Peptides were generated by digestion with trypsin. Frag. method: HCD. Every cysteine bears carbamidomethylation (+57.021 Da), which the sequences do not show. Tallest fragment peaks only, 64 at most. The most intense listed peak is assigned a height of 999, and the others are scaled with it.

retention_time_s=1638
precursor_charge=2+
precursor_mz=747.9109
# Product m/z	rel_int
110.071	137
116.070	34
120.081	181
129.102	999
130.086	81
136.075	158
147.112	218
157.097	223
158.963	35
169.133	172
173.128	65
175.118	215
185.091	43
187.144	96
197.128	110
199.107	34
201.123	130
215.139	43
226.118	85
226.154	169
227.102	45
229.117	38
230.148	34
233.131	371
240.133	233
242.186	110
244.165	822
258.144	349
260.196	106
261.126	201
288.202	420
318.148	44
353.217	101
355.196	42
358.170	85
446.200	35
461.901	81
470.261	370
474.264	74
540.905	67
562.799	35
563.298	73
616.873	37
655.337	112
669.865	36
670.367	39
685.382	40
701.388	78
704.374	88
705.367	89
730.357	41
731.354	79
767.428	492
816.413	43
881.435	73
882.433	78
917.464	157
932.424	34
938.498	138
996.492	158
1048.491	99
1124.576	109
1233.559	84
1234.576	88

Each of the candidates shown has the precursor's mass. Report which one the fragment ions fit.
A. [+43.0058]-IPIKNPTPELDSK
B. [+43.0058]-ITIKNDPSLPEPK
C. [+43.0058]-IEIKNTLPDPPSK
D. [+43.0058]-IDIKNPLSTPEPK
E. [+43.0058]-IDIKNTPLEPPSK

Which one? B, [+43.0058]-ITIKNDPSLPEPK. The b and y ions that match come to 3 for A, 9 for B, 3 for C, 5 for D and 5 for E.

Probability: 0.99
Peaks accounted for: {"a1+": 129.102, "y2+": 244.165, "y7+": 767.428, "y4+": 470.261, "b2+": 258.144, "b2-H2O+": 240.133, "b1+": 157.097, "y1+": 147.112, "y2-H2O+": 226.154, "y9+": 996.492, "int(SL)": 201.123, "int(TI-H2O)": 197.128, "int(IK)": 242.186, "b3-H2O+": 353.217, "int(TI-CO)": 187.144, "int(KND)": 358.170, "y1-NH3+": 130.086, "int(SL-CO)": 173.128, "int(PE)": 227.102, "int(TI)": 215.139, "int(PS)": 185.091, "y3-H2O+": 355.196, "y12++ M+1": 670.367, "y12++": 669.865, "y10++": 562.799, "int(PE-CO)": 199.107, "a2+": 230.148}